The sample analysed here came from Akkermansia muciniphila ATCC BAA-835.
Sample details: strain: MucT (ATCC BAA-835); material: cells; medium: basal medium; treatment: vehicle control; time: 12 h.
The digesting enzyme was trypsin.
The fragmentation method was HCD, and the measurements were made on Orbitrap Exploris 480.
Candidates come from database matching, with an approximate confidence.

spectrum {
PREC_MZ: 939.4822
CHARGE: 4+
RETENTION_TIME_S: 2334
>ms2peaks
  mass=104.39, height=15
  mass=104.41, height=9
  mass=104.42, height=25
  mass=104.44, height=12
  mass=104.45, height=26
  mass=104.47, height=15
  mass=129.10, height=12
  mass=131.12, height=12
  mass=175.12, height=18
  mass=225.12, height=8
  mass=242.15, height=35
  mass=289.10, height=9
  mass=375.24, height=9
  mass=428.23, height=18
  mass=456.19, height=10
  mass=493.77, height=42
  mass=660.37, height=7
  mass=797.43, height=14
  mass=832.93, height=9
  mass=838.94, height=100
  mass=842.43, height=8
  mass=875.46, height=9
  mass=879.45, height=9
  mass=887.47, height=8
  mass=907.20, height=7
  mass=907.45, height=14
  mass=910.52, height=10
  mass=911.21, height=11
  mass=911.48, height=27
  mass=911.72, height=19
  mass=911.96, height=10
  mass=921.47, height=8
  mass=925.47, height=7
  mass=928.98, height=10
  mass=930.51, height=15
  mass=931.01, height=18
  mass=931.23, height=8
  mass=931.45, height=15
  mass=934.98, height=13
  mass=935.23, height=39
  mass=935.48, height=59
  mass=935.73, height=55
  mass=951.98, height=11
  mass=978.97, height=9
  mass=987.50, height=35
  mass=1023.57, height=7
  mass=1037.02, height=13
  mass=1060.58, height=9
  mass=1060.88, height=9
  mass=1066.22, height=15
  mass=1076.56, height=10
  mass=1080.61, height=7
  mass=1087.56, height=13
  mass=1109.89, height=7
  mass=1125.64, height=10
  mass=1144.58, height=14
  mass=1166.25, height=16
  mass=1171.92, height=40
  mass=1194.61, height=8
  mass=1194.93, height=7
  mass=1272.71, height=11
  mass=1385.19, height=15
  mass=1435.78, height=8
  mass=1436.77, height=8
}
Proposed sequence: IQWMPRPIISC[+71.0371]ANTVAENMGIRTDSPLASEARR (prob. 30%); other (prob. 70%)
Fragment matches:
- y(1), 175.12
- y(9)++, 493.77
- y(16)++, 887.47
- y(17)++, 951.98
- y(18)++, 987.50
- y(19)++, 1037.02
- y(20)++, 1087.56
- y(21)++, 1144.58
- y(29)+++, 1066.22
- y(30)+++, 1109.89
- y(31)+++, 1171.92
- y(32)++++, 911.21
- b(2), 242.15
- b(3), 428.23
- b(24)++, 1385.19
- y(18)-NH3++, 978.97
- b(2)-NH3, 225.12
- b(14)-H2O++, 832.93
- p-H2O++++, 934.98
- p-NH3++++, 935.23
- p-NH3++++ isotope, 935.48
- p-NH3++++ 2nd isotope, 935.73